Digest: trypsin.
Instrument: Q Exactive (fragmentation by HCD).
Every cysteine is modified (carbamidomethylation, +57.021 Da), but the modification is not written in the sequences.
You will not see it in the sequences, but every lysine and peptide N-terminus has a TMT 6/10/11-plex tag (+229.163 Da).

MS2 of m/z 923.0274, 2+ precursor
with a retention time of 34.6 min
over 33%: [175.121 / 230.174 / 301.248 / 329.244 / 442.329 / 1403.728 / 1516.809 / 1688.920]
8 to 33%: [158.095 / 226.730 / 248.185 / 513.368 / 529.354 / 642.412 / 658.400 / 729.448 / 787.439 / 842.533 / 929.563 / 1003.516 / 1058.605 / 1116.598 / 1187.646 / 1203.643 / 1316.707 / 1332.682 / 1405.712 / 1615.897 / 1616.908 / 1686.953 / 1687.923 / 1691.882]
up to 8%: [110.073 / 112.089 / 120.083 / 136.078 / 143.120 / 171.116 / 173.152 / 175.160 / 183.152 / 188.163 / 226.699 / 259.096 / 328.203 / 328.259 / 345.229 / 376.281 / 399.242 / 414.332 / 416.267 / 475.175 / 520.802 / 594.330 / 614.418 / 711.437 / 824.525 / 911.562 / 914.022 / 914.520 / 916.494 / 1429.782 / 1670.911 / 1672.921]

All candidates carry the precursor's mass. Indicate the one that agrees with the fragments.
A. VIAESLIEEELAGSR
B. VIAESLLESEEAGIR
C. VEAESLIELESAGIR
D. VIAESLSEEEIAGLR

Result: D, VIAESLSEEEIAGLR. b and y ions matched to peaks: 14 for A, 17 for B, 10 for C and 25 for D.

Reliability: almost certain
Peaks accounted for: 175.121 = y1+, 345.229 = y3+, 416.267 = y4+, 529.354 = y5+, 658.400 = y6+, 787.439 = y7+, 916.494 = y8+, 1003.516 = y9+, 1116.598 = y10+, 1203.643 = y11+, 1332.682 = y12+, 1403.728 = y13+, 1516.809 = y14+, 329.244 = b1+, 442.329 = b2+, 513.368 = b3+, 642.412 = b4+, 729.448 = b5+, 842.533 = b6+, 929.563 = b7+, 1058.605 = b8+, 1187.646 = b9+, 1316.707 = b10+, 1429.782 = b11+, 1670.911 = b14+, 158.095 = y1-NH3+, 328.203 = y3-NH3+, 399.242 = y4-NH3+, 711.437 = b5-H2O+, 824.525 = b6-H2O+, 911.562 = b7-H2O+, 301.248 = a1+, 414.332 = a2+, 614.418 = a4+, 914.022 = parent-H2O++, 914.520 = parent-NH3++, 143.120 = internal GL-CO, 171.116 = internal GL, 259.096 = internal EE, 475.175 = internal SEEE, 112.089 = imm(R-NH3), 230.174 = cleaved tag